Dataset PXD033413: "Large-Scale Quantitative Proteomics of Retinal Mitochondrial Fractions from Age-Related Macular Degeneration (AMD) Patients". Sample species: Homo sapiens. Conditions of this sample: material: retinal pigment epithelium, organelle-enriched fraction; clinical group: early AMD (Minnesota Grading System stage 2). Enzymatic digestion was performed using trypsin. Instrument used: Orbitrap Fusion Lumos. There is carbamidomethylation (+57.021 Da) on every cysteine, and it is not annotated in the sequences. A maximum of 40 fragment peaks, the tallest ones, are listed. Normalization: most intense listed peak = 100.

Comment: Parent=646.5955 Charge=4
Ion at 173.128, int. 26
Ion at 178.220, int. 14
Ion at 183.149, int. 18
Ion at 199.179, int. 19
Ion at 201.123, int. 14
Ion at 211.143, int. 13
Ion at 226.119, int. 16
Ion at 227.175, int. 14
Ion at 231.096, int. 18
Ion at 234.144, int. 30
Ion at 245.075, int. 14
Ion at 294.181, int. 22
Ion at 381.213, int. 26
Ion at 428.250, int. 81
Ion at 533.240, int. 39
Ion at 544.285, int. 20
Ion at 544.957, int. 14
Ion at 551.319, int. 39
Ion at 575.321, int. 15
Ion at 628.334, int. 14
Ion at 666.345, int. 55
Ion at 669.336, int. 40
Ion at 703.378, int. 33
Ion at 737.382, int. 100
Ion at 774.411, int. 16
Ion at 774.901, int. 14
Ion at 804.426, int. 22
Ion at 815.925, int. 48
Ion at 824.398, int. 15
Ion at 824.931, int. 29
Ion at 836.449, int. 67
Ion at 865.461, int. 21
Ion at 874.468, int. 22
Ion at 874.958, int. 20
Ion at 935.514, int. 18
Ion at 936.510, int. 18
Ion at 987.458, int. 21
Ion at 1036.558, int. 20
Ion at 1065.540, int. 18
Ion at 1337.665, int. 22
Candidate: DKETGDIKELHAPLTVVADGLFSK
Chance of being right: 0.90
Could also be: none close
PTMs: none; Formula: C115H187N29O38; Error: -2.4 ppm; Intensity explained: 64%; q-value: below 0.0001; Taxon: Homo sapiens
Identified fragments:
int. TV-CO	173.128
int. PL-CO	183.149
int. TV	201.123
int. PL	211.143
b2-H2O	226.119
int. ET	231.096
y2	234.144
y3	381.213
y5	551.319
y11²⁺	575.321
y6	666.345
b12²⁺	669.336
y7	737.382
b14²⁺	774.411
b15-H2O²⁺	815.925
b15²⁺	824.931
y8	836.449
b16-H2O²⁺	865.461
b16²⁺	874.468
y9	935.514
y9+i	936.510
y10	1036.558
b12	1337.665